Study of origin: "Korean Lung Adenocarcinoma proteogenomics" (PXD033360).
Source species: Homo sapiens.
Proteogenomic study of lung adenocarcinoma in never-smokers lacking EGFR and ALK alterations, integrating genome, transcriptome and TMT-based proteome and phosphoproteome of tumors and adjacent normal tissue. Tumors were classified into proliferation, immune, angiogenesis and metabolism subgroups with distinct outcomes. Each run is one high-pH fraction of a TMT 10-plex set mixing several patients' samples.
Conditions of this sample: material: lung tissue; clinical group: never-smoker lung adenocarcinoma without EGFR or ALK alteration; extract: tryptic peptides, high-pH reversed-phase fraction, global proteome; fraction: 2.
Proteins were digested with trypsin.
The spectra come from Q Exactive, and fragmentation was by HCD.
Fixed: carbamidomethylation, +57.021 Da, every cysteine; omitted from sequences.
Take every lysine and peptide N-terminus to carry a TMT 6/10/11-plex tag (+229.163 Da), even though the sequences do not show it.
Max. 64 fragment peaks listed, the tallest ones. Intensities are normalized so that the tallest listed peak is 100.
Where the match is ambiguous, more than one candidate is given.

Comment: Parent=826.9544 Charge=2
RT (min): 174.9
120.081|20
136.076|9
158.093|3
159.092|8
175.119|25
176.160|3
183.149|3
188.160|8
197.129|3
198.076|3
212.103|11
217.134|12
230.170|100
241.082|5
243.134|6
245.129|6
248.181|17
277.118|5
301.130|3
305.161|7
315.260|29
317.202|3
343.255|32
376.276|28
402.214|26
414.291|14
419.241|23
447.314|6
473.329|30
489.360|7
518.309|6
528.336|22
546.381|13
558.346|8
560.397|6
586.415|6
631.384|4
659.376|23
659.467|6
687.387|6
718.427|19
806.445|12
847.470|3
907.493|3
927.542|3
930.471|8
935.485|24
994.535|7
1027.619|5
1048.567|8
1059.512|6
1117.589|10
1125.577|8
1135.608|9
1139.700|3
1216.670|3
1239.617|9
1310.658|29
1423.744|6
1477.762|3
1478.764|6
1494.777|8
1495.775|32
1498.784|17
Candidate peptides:
  IANMFELSVPFR (99%)
PTMs: only the fixed ones; Calculated monoisotopic mass: 1651.8959 Da; Error: -1.0 ppm; Cleavages seen: 10 of 11; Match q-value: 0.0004; Protein: Dedicator of cytokinesis protein 7 (DOCK7, Q96N67)
Annotated peaks:
120.08 immonium F
158.09 y(1)-NH3
175.12 y(1)
197.13 internal VP
217.13 internal PF-CO
230.17 cleaved tag
243.13 internal EL
245.13 internal PF
277.12 internal FE
305.16 y(2)-NH3
315.26 a(1)
343.26 b(1)
402.21 y(3)-NH3
414.29 b(2)
419.24 y(3)
518.31 y(4)
528.34 b(3)
631.38 a(4)
659.38 b(4)
718.43 y(6)
806.45 b(5)
847.47 y(7)
907.49 a(6)
935.49 b(6)
994.54 y(8)
1048.57 b(7)
1117.59 b(8)-H2O
1125.58 y(9)
1135.61 b(8)
1216.67 b(9)-H2O
1239.62 y(10)
1310.66 y(11)